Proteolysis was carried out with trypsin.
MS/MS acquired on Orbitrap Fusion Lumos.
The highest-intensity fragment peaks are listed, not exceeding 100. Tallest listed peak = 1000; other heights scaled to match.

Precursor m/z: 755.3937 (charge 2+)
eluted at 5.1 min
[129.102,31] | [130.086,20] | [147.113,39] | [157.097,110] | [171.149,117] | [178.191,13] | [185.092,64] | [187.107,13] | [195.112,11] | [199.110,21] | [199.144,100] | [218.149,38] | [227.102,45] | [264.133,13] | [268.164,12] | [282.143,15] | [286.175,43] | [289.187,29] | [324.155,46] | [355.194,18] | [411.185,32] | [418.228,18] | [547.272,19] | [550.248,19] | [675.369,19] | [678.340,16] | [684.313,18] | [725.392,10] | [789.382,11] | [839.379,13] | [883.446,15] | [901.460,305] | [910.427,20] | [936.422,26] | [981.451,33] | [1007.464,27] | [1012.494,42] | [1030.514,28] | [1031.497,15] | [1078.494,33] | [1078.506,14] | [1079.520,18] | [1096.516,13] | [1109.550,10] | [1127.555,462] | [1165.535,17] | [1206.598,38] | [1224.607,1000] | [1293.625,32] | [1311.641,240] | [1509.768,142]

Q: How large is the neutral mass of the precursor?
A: By the relation M = (m/z − 1.00728) × 2, M is 1508.773 Da.

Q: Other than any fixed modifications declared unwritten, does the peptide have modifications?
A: No.

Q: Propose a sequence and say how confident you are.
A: VVSPPEPEKEEAAK - 99%

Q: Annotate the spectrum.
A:
y1-H2O	129.102
y1-NH3	130.086
y1	147.113
SP-CO internal	157.097
a2	171.149
SP internal	185.092
VS internal	187.107
PP internal	195.112
b2	199.144
y2	218.149
PE internal	227.102
SPP-H2O internal	264.133
b3-H2O	268.164
SPP internal	282.143
b3	286.175
y3	289.187
PPE internal	324.155
PEK internal	355.194
SPPE internal	411.185
y4	418.228
y5	547.272
PPEPE internal	550.248
y6	675.369
PPEPEK internal	678.340
y8-H2O	883.446
y8	901.460
y9-H2O	1012.494
y10-H2O	1109.550
y10	1127.555
y11-H2O	1206.598
y11	1224.607
y12-H2O	1293.625
y12	1311.641
parent	1509.768

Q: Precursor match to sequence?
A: Against the calculated m/z of 755.3934, the error is +0.4 ppm.

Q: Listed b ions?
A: b2 and b3.

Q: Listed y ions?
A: y1, y2, y3, y4, y5, y6, y8, y10, y11 and y12.